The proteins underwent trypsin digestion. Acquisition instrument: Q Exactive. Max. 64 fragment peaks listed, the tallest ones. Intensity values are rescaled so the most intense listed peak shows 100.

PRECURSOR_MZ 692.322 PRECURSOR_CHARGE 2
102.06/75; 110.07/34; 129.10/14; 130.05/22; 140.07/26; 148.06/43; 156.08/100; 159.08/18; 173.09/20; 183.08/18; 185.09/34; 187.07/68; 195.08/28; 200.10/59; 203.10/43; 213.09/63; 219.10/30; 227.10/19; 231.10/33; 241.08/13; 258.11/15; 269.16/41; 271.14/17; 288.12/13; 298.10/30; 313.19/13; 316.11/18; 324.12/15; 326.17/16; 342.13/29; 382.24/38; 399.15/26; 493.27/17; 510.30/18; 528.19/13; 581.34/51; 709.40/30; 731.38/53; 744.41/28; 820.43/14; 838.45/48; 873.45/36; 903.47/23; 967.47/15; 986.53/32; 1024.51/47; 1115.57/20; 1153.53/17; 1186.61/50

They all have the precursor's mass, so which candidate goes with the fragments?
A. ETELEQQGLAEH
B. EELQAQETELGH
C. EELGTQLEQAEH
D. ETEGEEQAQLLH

D. Ion matches (b and y): 4 for A, 1 for B, 1 for C and 11 for D.

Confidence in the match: confident
Peaks accounted for:
102.06	a1
110.07	imm. H
156.08	y1
159.08	internal EG-CO
187.07	internal EG
200.10	internal QA
203.10	a2
213.09	b2-H2O
231.10	b2
258.11	internal EQ
269.16	y2
288.12	internal TEG
298.10	internal EGE-H2O
313.19	internal AQL
316.11	internal EGE
342.13	b3-H2O
382.24	y3
399.15	b4-H2O
493.27	y4-NH3
510.30	y4
528.19	b5-H2O
581.34	y5
709.40	y6
820.43	y7-H2O
838.45	y7
967.47	y8
1024.51	y9
1153.53	y10